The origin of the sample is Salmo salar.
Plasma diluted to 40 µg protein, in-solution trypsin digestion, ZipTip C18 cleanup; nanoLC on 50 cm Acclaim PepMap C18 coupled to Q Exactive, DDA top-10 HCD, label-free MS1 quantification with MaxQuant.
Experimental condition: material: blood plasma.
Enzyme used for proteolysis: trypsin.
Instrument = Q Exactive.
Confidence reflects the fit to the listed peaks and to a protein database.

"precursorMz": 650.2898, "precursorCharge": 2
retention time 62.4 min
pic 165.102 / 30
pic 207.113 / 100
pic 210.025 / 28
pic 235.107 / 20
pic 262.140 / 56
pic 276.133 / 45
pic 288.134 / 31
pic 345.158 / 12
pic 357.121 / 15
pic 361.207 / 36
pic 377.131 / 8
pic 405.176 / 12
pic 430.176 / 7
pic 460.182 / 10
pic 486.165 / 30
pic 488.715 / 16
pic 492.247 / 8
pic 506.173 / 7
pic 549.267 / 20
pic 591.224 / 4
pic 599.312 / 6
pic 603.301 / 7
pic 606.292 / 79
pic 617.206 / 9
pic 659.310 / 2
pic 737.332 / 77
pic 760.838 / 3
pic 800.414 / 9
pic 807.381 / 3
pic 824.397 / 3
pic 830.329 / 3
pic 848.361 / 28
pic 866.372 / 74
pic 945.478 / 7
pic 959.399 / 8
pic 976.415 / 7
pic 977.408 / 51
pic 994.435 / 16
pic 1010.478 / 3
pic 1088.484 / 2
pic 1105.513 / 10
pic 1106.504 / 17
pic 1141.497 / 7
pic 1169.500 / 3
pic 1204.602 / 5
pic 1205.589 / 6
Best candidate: ASFQEMGGMVDK
Confidence: 0.99
Alternative assignments: n/a
Calculated monoisotopic mass: 1298.5635 Da | Intensity explained: 75%
Labelled peaks:
207.11 → int. SF-CO
606.29 → y6
737.33 → y7
866.37 → y8
262.14 → y2
977.41 → y9-NH3
276.13 → int. FQ
361.21 → y3
288.13 → b3-H2O
848.36 → y8-H2O
549.27 → y5
235.11 → int. SF
488.72 → y9-H2O^2
994.44 → y9
405.18 → int. FQE
345.16 → int. GGMV
492.25 → y4
377.13 → int. MGGM
976.42 → y9-H2O
1141.50 → y10